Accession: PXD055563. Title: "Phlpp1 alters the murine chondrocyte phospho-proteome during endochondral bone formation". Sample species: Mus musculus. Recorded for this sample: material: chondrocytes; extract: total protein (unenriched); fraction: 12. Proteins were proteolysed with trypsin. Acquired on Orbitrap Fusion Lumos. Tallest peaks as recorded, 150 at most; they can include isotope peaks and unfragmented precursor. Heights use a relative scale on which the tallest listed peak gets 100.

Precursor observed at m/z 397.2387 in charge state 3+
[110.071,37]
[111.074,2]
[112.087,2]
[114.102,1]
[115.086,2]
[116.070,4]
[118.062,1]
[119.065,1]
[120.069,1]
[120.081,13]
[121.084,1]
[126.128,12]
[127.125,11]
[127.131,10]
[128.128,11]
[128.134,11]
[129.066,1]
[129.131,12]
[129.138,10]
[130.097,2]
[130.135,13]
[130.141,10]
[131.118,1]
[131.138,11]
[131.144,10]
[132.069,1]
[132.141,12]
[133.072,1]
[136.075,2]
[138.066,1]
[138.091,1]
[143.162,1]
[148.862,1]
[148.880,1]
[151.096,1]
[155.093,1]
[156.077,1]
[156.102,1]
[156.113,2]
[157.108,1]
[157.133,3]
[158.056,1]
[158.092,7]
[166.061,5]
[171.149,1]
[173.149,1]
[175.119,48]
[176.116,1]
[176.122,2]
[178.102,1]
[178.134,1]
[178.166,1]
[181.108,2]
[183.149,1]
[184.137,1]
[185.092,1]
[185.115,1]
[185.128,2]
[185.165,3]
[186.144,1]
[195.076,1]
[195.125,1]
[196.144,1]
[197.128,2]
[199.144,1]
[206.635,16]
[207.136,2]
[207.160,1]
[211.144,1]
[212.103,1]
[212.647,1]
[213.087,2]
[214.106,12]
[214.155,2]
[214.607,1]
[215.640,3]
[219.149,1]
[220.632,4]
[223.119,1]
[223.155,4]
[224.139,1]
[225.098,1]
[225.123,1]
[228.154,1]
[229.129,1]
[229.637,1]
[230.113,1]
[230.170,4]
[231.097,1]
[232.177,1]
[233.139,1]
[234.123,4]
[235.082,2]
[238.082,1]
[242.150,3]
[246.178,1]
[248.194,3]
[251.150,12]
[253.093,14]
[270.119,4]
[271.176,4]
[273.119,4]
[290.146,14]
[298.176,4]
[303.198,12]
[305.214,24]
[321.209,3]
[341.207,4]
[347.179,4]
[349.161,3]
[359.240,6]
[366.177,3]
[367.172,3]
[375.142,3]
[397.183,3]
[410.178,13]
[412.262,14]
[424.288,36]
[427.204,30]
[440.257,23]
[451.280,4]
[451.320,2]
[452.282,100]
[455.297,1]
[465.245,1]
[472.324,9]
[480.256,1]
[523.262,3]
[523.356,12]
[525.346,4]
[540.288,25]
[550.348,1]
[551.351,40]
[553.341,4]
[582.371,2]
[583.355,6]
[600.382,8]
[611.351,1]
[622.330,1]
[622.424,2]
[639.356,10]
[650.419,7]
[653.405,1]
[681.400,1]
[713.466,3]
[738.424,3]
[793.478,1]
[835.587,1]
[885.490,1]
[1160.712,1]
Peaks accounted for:
175.119  y1
290.146  y2
427.204  y3
214.106  y3++
540.288  y4
639.356  y5
738.424  y6
452.282  b1
551.351  b2
650.419  b3
157.108  y1-H2O
158.092  y1-NH3
273.119  y2-NH3
410.178  y3-NH3
523.262  y4-NH3
622.330  y5-NH3
424.288  a1
523.356  a2
622.424  a3
171.149  internal VV-CO
199.144  internal VV
223.155  internal IH-CO
225.098  internal HD-CO
251.150  internal IH
253.093  internal HD
366.177  internal IHD
465.245  internal VIHD
110.071  imm. H
112.087  imm. R-NH3
120.081  imm. F
305.214  cleaved tag
126.128  tag reporter
127.125  tag reporter
127.131  tag reporter
128.128  tag reporter
128.134  tag reporter
129.131  tag reporter
129.138  tag reporter
130.135  tag reporter
130.141  tag reporter
131.138  tag reporter
131.144  tag reporter
132.141  tag reporter
111.074  imm. H isotope
121.084  imm. F isotope
176.122  y1 isotope
214.607  y3++ isotope
Peptide call: [TMTpro]-FVVIHDR
Match probability: 99%
Elemental formula: C49[13C]7H89N13[15N]2O13 | Backbone bonds with an ion: 6 of 6 | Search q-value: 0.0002 | Source protein: DNA methyltransferase 1-associated protein 1 (Dmap1, Q9JI44) | Protein positions: 171-177 | Organism: Mus musculus | Order taken from the database: none